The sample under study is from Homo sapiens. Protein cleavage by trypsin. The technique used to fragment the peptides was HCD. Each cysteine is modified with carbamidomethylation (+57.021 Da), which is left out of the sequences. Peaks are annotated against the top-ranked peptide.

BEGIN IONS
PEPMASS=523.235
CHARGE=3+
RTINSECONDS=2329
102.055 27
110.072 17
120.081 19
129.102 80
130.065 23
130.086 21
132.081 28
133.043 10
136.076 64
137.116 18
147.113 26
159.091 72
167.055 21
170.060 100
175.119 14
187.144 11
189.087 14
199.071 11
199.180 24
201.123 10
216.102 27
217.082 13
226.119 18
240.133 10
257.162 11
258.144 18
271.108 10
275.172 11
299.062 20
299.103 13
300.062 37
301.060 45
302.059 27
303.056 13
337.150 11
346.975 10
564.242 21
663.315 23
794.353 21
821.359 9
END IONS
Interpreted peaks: y1+ at 147.113, y2+ at 275.172, y4+ at 564.242, y5+ at 663.315, y6+ at 794.353, y1-H2O+ at 129.102, y1-NH3+ at 130.086, y2-H2O+ at 257.162, y2-NH3+ at 258.144, imm. E at 102.055, imm. C(cam) at 133.043, imm. W at 159.091
Candidates, best first:
* WESENKMVCEQK (confidence 0.90)
Formula: C65H102N18O23S2
Monoisotopic mass: 1566.6807 Da
Explained intensity: 35%
Cleavages seen: 5 of 11
Protein match: Cellular retinoic acid-binding protein 2 (CRABP2, P29373)
Residues: 88-99
Protein's organism: Homo sapiens